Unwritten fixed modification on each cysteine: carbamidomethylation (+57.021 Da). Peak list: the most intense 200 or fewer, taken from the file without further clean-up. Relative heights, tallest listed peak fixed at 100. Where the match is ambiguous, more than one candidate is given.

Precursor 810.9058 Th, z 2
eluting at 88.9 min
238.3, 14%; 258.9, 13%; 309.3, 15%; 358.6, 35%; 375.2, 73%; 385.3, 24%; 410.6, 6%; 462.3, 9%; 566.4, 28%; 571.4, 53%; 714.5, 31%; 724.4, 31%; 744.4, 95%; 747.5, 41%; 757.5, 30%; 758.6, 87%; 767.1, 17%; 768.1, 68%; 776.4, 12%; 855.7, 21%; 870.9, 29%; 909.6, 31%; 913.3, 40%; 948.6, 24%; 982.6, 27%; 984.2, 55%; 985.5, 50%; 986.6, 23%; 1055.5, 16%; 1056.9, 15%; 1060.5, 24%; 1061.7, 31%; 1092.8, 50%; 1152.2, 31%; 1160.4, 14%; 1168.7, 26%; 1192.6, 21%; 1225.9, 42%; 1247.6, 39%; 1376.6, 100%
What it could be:
  AAFYLAEFFVSEAR: 99%
Chemical formula: C78H109N17O21
Theoretical neutral mass: 1619.7984 Da
Matched intensity: 21%
Bonds covered: 8 of 13
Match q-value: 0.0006
Observed mass: 1619.797 Da
Residues whose order the peaks leave open: A1-Y4, E12-R14
Annotated peaks:
m/z 375.2: y3
m/z 462.3: y4
m/z 855.7: y7
m/z 984.2: y8
m/z 1055.5: y9
m/z 1168.7: y10
m/z 566.4: b5
m/z 913.3: b8
m/z 1060.5: b9

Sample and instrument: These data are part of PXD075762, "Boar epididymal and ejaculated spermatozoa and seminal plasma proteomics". The sample analysed here came from Sus scrofa domesticus. The sample: strain: Pietrain; material: epididymal spermatozoa; health: mature fertile; fraction: gel band 15; extract: SDS extraction, SDS-PAGE in-gel tryptic digest. Protease used: trypsin. Acquisition: CID on LTQ Orbitrap Velos. MS2 resolution: low (0.5 m/z tolerance).